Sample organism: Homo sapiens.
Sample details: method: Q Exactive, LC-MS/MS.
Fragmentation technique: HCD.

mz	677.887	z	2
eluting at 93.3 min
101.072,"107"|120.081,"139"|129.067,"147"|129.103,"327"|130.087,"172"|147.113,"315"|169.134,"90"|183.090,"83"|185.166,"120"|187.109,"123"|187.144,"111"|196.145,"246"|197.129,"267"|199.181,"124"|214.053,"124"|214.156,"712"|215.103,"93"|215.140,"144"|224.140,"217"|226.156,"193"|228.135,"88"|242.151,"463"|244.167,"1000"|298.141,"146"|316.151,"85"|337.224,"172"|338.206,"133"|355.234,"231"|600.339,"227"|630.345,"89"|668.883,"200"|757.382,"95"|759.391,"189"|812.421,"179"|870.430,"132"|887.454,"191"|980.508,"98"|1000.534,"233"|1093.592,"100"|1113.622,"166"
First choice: QIIIQEESGIPK
Assignment confidence: 0.99
Molecular formula: C60H103N15O20; Monoisotopic mass: 1353.7504 Da; Explained intensity: 67%; Bond coverage: 7 of 11; Source protein: Methylmalonyl-CoA mutase, mitochondrial (MMUT, P22033); Precursor neutral mass: 1353.759 Da
Peak assignments:
- a_1, 101.072
- y_1-H2O, 129.103
- y_1-NH3, 130.087
- y_1, 147.113
- a_2, 214.156
- b_2-H2O, 224.140
- y_2-H2O, 226.156
- b_2, 242.151
- y_2, 244.167
- b_3-H2O, 337.224
- b_3-NH3, 338.206
- b_3, 355.234
- y_6, 630.345
- precursor-H2O²⁺, 668.883
- y_7, 759.391
- y_8-NH3, 870.430
- y_8, 887.454
- b_9-H2O, 980.508
- y_9, 1000.534
- b_10-H2O, 1093.592
- y_10, 1113.622